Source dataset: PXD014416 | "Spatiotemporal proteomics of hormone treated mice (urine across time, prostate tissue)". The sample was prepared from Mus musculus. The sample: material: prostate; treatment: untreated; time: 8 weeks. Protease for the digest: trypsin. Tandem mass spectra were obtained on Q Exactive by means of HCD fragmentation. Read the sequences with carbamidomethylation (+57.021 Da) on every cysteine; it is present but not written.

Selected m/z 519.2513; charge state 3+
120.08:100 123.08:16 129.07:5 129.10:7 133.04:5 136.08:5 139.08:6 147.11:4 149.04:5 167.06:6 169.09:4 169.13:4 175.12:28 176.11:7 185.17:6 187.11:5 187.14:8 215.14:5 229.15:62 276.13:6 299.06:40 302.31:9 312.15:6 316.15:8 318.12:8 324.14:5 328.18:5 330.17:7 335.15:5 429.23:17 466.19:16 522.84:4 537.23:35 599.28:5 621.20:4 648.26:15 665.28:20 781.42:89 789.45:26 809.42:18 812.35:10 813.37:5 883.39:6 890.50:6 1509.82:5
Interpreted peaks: y1 +R at 175.12, y2 +C at 335.15, y3 +M at 466.19, y4 +A at 537.23, y5 +Q at 665.28, y6 +F at 812.35, y7 +A at 883.39, b2 +IT at 215.14, b3 +D at 330.17, b4 +V at 429.23, y2-NH3 at 318.12, y5-NH3 at 648.26, b3-H2O at 312.15, a2 at 187.14, internal FQ at 276.13, internal TDV at 316.15, internal DVI at 328.18, Imm-F at 120.08, Imm-C(cam) at 133.04
Best candidate: ITDVIMAFQAMCR
Match confidence: 99%
Runners-up: none
Elemental formula: C66H110N18O19S3
Matched intensity: 46%
Backbone bonds with an ion: 10 of 12
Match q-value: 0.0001
Source protein: Myosin-11 (Myh11, O08638)
Taxon: Mus musculus
Measured neutral mass: 1554.732 Da
Stretches of unproven order: I1-T2, I5-M6